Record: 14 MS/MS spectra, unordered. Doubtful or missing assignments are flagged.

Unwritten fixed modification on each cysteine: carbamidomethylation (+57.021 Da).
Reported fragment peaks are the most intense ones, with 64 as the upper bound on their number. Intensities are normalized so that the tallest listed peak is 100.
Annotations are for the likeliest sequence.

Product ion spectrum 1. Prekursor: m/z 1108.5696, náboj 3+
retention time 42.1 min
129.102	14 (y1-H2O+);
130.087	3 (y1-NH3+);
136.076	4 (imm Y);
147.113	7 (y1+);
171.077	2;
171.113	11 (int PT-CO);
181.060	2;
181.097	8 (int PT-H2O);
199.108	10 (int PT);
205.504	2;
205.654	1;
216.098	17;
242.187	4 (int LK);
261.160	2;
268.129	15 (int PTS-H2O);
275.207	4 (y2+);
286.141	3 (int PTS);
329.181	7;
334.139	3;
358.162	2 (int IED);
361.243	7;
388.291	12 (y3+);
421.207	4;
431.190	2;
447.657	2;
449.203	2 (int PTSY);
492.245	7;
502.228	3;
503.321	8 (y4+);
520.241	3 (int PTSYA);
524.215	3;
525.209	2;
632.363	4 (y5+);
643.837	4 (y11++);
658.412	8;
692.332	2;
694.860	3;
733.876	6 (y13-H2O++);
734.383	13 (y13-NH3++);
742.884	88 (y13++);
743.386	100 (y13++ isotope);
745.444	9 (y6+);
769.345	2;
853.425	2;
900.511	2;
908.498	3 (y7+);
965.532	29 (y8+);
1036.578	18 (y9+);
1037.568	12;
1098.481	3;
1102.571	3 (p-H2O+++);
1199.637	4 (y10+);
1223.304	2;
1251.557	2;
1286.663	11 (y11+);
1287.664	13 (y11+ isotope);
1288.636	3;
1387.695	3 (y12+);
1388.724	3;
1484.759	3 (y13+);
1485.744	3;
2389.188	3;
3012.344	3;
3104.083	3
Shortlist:
  FPKPVTALEYTFSRSDPTSYAGYIEDLKK [highly likely]
Chemical formula: C154H231N35O47
Source protein: Sodium/potassium-transporting ATPase subunit beta-3 (ATP1B3, P54709)
Residues: 84-112
Observed mass: 3322.687 Da

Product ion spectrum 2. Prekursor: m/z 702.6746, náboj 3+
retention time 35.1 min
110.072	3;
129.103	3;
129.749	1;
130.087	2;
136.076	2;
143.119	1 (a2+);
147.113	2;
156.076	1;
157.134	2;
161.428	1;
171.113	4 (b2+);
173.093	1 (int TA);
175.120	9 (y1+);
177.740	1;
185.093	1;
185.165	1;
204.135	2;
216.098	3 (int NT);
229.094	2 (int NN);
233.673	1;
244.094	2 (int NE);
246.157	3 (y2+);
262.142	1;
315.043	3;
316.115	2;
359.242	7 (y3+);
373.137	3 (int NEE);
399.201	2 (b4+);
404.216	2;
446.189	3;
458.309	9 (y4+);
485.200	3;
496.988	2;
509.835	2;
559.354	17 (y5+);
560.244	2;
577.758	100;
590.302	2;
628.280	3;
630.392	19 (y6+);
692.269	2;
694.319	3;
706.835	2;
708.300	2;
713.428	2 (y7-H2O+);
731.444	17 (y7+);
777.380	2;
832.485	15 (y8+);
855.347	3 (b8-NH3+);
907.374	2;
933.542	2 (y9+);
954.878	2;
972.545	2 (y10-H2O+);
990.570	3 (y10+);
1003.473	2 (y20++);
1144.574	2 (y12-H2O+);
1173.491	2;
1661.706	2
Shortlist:
  VANNTNEEAGDGTTTATVLAR via the M+1 peak [highly likely]
Chemical formula: C84H141N27O36
Source protein: 60 kDa heat shock protein, mitochondrial (HSPD1, P10809)
Residues: 101-121
Observed mass: 2105.002 Da (M+1 peak)

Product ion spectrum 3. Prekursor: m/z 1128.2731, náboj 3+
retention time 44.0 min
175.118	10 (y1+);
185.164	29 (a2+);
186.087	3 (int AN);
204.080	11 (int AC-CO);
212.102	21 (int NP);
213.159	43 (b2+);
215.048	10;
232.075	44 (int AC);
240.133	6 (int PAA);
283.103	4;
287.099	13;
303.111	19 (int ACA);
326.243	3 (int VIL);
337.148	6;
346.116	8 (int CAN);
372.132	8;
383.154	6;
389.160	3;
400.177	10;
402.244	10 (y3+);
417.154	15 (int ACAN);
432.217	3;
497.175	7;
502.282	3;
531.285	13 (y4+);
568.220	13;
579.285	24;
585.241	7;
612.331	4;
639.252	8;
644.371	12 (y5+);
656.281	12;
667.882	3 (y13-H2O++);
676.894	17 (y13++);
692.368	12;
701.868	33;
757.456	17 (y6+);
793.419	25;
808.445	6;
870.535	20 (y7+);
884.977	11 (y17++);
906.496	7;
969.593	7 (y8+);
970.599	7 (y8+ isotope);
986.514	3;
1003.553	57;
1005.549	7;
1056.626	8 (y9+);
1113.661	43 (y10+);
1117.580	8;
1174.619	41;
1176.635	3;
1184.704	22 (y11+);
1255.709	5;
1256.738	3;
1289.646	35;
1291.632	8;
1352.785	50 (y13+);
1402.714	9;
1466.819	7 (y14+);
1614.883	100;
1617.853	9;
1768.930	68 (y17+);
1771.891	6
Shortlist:
  VLFLKDCVGPEVEKACANPAAGSVILLENLR [highly likely]
Chemical formula: C149H248N40O45S2
Source protein: Phosphoglycerate kinase 1 (PGK1, P00558)
Residues: 93-123
Observed mass: 3381.797 Da

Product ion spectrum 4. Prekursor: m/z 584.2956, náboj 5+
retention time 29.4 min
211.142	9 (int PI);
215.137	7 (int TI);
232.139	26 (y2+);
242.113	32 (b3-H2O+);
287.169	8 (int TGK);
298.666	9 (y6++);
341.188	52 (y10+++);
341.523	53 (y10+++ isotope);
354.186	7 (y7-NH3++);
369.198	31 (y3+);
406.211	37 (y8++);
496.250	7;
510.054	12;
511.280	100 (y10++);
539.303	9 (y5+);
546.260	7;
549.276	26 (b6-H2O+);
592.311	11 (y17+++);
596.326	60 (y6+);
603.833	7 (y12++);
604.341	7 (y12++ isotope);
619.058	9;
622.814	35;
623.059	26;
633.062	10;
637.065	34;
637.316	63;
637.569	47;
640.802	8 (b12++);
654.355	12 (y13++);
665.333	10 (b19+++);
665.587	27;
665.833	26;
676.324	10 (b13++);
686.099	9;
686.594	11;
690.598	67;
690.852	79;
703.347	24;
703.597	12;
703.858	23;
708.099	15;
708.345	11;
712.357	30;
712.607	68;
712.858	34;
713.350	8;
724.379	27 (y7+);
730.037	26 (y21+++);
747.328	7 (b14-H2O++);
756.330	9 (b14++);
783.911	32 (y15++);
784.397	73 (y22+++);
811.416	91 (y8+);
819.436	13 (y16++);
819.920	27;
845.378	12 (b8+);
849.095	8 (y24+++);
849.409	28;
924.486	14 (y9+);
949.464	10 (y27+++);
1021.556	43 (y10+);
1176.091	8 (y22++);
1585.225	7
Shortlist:
  ASTIGHYDINAHACVTGKPISQGGIHGR [almost certain]
Chemical formula: C124H197N41O39S
Observed mass: 2916.442 Da

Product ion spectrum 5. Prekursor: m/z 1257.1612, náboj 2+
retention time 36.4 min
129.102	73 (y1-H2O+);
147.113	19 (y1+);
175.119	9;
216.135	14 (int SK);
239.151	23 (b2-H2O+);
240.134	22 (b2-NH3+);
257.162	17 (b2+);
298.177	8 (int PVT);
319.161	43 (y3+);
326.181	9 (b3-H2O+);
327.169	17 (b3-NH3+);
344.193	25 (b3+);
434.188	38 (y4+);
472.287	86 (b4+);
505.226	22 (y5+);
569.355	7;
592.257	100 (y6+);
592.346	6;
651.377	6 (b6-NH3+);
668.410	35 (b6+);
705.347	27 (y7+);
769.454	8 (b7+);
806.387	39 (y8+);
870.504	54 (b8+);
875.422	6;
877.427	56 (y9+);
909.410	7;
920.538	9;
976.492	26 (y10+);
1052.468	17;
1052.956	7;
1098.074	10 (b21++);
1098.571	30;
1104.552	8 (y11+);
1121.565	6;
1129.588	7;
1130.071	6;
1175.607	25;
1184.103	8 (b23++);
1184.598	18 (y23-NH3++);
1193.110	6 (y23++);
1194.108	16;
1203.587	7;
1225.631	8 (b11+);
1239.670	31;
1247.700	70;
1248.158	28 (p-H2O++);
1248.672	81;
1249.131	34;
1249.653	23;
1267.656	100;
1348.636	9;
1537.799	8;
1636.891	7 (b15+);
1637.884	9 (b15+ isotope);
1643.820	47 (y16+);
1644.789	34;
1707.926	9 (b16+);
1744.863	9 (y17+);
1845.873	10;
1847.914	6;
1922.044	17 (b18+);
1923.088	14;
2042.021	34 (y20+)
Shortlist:
  KQSKPVTTPEEIAQVATISAN[Deamidated]GDK [almost certain]
Chemical formula: C107H181N29O40
Source protein: 60 kDa heat shock protein, mitochondrial (HSPD1, P10809)
Residues: 157-180
Observed mass: 2512.308 Da

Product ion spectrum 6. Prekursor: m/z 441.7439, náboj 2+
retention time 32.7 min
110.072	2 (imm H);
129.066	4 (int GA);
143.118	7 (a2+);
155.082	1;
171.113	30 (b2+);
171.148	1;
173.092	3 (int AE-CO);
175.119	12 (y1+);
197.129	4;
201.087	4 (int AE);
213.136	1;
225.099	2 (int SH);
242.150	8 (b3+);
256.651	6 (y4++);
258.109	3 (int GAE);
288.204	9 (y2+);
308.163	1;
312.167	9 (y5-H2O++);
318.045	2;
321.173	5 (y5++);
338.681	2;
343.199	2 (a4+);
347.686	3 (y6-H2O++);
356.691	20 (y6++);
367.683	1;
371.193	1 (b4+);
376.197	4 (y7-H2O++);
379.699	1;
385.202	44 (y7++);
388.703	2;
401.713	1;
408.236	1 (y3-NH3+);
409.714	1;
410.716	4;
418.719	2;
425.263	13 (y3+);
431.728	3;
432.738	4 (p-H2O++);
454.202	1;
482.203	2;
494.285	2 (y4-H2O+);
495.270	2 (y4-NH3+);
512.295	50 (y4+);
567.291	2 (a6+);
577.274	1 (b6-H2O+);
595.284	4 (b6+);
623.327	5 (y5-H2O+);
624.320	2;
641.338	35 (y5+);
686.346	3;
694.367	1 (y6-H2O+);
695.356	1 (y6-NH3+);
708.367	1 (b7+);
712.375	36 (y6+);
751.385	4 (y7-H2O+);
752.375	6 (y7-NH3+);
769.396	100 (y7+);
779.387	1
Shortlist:
  LGAESHLR [almost certain]
Chemical formula: C37H63N13O12
Source protein: Centromere protein U (CENPU, Q71F23)
Residues: 398-405
Observed mass: 881.473 Da

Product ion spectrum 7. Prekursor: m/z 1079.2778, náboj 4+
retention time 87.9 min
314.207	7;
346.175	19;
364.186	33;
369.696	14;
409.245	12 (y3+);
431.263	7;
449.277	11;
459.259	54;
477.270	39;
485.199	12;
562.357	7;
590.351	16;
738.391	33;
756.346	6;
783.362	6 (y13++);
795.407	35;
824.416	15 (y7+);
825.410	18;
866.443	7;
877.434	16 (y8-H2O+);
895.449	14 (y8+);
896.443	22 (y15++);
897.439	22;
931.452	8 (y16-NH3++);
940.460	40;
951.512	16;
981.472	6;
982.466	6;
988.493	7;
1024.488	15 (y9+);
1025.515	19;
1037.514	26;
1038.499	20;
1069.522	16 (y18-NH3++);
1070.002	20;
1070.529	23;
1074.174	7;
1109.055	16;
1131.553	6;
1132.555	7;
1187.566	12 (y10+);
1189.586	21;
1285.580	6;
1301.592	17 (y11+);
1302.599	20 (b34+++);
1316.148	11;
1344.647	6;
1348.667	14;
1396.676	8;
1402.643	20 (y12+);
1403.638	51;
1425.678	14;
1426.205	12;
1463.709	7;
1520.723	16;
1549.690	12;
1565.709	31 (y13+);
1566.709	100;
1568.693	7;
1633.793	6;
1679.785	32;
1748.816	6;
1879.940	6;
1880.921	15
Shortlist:
  QEAALVDM[Oxidation]VNDGVEDLRCKYISLIYTNYEAGKDDYVK [highly likely]
Chemical formula: C188H293N47O65S2
Source protein: Glutathione S-transferase P (GSTP1, P09211)
Residues: 85-121
Observed mass: 4313.082 Da

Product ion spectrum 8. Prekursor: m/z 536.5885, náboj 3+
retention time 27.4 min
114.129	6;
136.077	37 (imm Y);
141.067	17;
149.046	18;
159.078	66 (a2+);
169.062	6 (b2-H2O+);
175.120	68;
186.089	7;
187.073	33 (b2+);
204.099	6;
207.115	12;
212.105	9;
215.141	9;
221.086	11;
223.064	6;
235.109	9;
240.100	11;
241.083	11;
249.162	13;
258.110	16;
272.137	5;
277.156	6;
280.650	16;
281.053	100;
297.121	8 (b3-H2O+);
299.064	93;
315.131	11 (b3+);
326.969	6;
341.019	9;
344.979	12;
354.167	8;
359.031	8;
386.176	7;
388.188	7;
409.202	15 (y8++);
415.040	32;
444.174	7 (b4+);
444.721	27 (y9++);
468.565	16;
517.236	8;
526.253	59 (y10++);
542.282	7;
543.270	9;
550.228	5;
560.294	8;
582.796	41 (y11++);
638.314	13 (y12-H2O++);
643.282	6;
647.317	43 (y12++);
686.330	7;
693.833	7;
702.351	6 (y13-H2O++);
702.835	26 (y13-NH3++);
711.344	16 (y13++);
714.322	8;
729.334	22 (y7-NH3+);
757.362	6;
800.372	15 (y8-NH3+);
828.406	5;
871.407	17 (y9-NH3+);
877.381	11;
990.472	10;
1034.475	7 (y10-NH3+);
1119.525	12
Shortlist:
  DAQELYAAGENRLGT [more likely than not]
Observed mass: 1606.744 Da

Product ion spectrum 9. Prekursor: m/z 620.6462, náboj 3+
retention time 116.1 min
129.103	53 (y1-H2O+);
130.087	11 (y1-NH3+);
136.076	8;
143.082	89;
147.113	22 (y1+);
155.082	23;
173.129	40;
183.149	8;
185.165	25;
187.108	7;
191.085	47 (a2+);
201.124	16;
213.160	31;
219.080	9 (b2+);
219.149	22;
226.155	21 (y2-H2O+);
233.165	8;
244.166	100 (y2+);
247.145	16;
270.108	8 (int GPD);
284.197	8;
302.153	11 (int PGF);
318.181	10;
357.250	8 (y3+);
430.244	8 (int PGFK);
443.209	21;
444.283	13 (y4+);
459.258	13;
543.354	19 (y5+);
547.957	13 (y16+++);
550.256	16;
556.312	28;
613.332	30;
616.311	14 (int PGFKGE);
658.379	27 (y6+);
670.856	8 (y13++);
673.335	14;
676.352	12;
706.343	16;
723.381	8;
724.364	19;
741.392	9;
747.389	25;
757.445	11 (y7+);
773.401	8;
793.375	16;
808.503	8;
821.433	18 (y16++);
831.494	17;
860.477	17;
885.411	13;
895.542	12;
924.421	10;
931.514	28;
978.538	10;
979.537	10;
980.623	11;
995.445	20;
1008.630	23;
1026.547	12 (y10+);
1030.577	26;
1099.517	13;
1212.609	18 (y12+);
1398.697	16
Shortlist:
  SMPGFKGEGPDVDVSLPK [almost certain]
Chemical formula: C82H130N20O27S
Source protein: Neuroblast differentiation-associated protein AHNAK (AHNAK, Q09666)
Residues: 4789-4806
Observed mass: 1858.917 Da

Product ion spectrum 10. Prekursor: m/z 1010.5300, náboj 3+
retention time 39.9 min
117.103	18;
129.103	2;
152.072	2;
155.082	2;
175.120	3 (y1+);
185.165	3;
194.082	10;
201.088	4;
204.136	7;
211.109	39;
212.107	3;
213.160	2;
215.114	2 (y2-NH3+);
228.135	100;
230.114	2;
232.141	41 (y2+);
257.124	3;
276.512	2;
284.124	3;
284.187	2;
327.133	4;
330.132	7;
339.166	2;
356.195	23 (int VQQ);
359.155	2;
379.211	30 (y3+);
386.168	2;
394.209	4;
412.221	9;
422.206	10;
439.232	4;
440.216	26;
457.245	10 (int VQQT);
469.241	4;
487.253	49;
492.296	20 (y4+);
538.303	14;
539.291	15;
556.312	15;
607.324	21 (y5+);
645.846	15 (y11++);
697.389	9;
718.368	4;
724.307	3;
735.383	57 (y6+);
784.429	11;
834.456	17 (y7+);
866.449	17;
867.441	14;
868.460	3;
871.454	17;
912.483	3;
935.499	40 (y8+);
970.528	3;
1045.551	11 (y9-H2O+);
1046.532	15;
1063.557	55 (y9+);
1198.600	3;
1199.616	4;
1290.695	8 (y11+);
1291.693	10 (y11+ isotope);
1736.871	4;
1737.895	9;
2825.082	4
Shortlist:
  [Acetyl]-DIGEVILVGGMTRMPKVQQTVQDLFGR [highly likely]
Chemical formula: C132H221N37O40S2
Source protein: Stress-70 protein, mitochondrial (HSPA9, P38646)
Residues: 379-405
Observed mass: 3028.568 Da

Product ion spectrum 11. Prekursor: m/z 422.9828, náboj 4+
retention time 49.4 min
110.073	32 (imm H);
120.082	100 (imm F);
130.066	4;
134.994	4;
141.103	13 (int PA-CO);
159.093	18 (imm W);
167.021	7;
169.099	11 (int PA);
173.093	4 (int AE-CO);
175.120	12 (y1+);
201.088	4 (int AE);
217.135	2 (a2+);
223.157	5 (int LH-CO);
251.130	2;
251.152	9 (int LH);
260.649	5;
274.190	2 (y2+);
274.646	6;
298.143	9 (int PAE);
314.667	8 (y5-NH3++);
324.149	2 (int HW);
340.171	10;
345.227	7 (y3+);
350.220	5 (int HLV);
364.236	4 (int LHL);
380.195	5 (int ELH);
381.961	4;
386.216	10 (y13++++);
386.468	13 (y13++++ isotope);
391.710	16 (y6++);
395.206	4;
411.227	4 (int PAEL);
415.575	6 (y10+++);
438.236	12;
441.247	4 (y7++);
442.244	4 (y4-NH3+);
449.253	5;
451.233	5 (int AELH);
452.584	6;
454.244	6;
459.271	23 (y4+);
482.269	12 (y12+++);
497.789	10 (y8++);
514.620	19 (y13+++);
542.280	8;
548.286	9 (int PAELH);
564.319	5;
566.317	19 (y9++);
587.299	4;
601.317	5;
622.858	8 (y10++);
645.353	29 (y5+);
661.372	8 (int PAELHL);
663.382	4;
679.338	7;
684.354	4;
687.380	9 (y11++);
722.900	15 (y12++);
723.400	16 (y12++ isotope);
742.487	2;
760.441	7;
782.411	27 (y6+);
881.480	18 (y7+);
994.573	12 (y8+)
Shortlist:
  FPAELHLVHWNAVR [almost certain]
Chemical formula: C80H117N23O18
Source protein: Carbonic anhydrase 5B, mitochondrial (CA5B, Q9Y2D0)
Residues: 150-163
Observed mass: 1687.902 Da

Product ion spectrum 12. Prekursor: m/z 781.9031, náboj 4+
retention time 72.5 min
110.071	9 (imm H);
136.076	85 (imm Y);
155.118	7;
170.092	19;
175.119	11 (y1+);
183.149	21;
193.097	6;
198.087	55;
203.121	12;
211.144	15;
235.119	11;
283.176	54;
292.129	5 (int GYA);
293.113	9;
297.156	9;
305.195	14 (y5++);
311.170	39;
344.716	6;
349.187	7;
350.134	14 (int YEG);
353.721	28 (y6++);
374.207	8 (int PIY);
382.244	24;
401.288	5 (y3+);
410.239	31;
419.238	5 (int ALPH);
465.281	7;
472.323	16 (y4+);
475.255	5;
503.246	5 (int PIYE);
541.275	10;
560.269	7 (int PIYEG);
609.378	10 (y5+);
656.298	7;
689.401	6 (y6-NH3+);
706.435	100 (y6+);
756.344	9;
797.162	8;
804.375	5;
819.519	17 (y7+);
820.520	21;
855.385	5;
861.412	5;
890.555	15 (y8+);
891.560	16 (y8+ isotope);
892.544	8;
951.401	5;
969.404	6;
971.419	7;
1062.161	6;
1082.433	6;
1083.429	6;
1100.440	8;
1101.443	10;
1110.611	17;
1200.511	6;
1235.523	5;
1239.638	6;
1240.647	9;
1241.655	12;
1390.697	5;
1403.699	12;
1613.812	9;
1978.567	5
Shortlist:
  [Acetyl]-TGIVMDSGDGVTHTVPIYEGYALPHAILR [highly likely]
Chemical formula: C140H218N36O43S
Observed mass: 3123.583 Da

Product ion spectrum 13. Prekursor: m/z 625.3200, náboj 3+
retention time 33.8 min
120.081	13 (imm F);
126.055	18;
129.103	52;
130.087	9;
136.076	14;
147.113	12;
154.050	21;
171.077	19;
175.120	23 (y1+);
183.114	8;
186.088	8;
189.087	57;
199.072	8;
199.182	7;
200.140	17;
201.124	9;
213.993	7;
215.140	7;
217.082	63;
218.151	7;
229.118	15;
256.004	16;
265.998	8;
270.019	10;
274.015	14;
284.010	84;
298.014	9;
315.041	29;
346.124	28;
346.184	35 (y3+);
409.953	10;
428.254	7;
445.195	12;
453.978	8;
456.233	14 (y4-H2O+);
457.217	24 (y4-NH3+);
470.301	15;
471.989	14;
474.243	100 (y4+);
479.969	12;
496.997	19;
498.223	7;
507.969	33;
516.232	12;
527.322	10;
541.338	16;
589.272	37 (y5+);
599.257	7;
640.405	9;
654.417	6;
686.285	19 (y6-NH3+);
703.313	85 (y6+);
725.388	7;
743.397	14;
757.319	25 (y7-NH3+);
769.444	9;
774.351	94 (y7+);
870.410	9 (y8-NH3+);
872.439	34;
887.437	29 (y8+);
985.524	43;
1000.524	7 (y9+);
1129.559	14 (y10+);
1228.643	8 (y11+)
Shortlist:
  [Carbamyl]-FKNGRVEIIANDQGNR [highly likely]
Chemical formula: C78H128N28O26
Source protein: Endoplasmic reticulum chaperone BiP (HSPA5, P11021)
Residues: 45-60
Observed mass: 1872.938 Da

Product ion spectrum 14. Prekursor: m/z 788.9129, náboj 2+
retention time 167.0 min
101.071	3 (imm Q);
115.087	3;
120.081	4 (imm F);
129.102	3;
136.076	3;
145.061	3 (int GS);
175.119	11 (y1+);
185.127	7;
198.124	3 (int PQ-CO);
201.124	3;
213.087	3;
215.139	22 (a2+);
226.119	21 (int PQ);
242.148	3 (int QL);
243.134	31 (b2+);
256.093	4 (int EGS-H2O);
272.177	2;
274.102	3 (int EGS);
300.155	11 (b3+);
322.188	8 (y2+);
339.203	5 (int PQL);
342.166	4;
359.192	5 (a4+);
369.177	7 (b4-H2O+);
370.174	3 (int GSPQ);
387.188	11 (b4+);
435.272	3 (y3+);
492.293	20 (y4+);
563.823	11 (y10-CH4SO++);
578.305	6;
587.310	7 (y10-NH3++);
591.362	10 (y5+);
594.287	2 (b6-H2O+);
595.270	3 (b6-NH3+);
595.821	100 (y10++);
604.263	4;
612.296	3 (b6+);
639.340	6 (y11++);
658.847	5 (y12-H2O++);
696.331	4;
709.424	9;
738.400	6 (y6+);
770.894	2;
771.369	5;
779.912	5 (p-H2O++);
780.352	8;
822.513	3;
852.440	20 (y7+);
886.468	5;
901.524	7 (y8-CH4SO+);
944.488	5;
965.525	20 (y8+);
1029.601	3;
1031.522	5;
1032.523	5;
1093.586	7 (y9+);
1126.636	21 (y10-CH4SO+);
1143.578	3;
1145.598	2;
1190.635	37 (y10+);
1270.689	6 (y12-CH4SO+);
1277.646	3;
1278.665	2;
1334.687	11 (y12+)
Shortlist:
  LEGSPQLNM[Oxidation]VGLFR [almost certain]
Chemical formula: C69H113N19O21S
Source protein: Mitochondrial adenyl nucleotide antiporter SLC25A24 (SLC25A24, Q6NUK1)
Residues: 419-432
Observed mass: 1575.811 Da

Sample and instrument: The biological material was derived from Homo sapiens. Fragmentation: HCD.